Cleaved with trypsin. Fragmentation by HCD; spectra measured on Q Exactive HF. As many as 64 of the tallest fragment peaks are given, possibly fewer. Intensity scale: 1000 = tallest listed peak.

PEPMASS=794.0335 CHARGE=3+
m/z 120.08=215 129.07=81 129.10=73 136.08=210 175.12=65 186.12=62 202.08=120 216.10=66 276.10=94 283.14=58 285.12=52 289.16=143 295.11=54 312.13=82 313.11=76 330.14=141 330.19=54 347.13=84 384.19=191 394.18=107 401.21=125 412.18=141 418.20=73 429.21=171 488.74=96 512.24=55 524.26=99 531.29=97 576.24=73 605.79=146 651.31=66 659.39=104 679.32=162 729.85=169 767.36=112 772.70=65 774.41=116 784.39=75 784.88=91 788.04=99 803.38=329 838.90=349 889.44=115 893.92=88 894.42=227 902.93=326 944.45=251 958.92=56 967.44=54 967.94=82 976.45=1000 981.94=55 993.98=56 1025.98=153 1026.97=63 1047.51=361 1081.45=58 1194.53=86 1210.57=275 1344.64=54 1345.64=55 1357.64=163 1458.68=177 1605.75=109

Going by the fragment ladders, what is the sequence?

At charge 3+, a precursor m/z of 794.0335 gives a neutral mass of 2379.079 Da.

y ions, from the C-terminus, starting at water plus a proton (19.018):
y1 175.12: +156.10 = R
y2 289.16: +114.04 = N
y3 418.20: +129.04 = E
y4 531.29: +113.09 = L/I
y5 659.39: +128.10 = K
y6 774.41: +115.02 = D
y7 889.44: +115.03 = D
y9 1047.51: +158.07 = a gap (could be A + S, or G + T, in either order)
y10 1210.57: +163.06 = Y
y11 1357.64: +147.07 = F
y12 1458.68: +101.04 = T
y13 1605.75: +147.07 = F
Delta (MH+ - last y): 774.34 = a gap that this step does not resolve

b fragments, read from the N-terminus, starting with one proton (1.007):
b ion 129.07: +128.06 = a gap (could be Q, or A + G, in either order)
b ion 216.10: +87.03 = S
b ion 330.14: +114.04 = N
b ion 429.21: +99.07 = V
b ion 576.24: +147.03 = M(+15.99)

b 576.24 plus y 1605.75 differs from the neutral mass plus two protons by 199.10 = a gap (could be A + Q, in either order)

Combined: [128.06 Da]SNVM(+15.99)[199.10 Da]FTFY[158.07 Da]DDKLENR. These steps give only the mass of each gap. L stands for leucine or isoleucine, which have the same mass.

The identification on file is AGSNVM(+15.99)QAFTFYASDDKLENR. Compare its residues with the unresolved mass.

Gap 128.06 -> AG (128.059)
Gap 199.10 -> QA (199.096)
Gap 158.07 -> AS (158.069)
Whole peptide: calculated 2379.080 Da, measured 2379.079.

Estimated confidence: 99%
Ions assigned: 120.08 F immonium; 129.07 b2; 136.08 Y immonium; 175.12 y1; 202.08 int. SN; 216.10 b3; 276.10 int. M(+15.99)Q; 289.16 y2; 312.13 b4-H2O; 313.11 b4-NH3; 330.14 b4; 330.19 y5++; 401.21 a5; 412.18 b5-NH3; 418.20 y3; 429.21 b5; 488.74 y8++; 524.26 y9++; 531.29 y4; 576.24 b6; 605.79 y10++; 659.39 y5; 679.32 y11++; 729.85 y12++; 772.70 prec-CH4SO+++; 774.41 y6; 788.04 prec-H2O+++; 803.38 y13++; 838.90 y14++; 889.44 y7; 893.92 y15-H2O++; 894.42 y15-NH3++; 902.93 y15++; 967.44 y16-H2O++; 967.94 y16-NH3++; 981.94 b18++; 993.98 y17-CH4SO++; 1025.98 y17++; 1047.51 y9; 1210.57 y10; 1357.64 y11; 1458.68 y12; 1605.75 y13